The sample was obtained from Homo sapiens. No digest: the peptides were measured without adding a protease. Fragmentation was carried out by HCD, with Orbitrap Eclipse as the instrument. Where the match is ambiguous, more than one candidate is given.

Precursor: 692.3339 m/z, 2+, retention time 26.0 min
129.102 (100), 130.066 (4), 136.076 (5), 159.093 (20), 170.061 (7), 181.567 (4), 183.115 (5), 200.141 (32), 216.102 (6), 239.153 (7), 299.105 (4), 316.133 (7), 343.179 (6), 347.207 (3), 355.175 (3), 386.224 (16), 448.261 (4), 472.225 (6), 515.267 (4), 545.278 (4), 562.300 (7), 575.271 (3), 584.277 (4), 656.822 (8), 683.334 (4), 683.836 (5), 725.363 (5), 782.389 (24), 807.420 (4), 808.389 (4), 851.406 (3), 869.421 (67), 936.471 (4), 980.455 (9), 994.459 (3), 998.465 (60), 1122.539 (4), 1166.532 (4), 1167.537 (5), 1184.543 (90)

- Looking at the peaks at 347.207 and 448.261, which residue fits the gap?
  The separation is 101.054, consistent with threonine (T) at residue mass 101.048.

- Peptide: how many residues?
  Peptide length = 12 residues.

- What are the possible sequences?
  AKWESGYNTRAT
ID confidence: 99%

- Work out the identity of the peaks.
  136.076: Y immonium; 159.093: W immonium; 183.115: b2-NH3; 200.141: b2; 216.102: internal NT; 316.133: internal WE; 347.207: y3; 386.224: b3; 448.261: y4; 515.267: b4; 545.278: y5-NH3; 562.300: y5; 656.822: y11²⁺; 683.334: p-H2O²⁺; 683.836: p-NH3²⁺; 725.363: y6; 782.389: y7; 851.406: y8-H2O; 869.421: y8; 980.455: y9-H2O; 998.465: y9; 1166.532: y10-H2O; 1167.537: y10-H2O+i; 1184.543: y10

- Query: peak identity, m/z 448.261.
  The signal at m/z 448.261 corresponds to y4, namely the last 4 residues (TRAT), charge 1+.

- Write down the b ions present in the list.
  b2, b3 and b4.

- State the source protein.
  Lysozyme C (LYZ, P61626), residues 50 to 61.

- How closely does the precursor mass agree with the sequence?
  Error -3.3 ppm vs. calculated m/z 692.3362.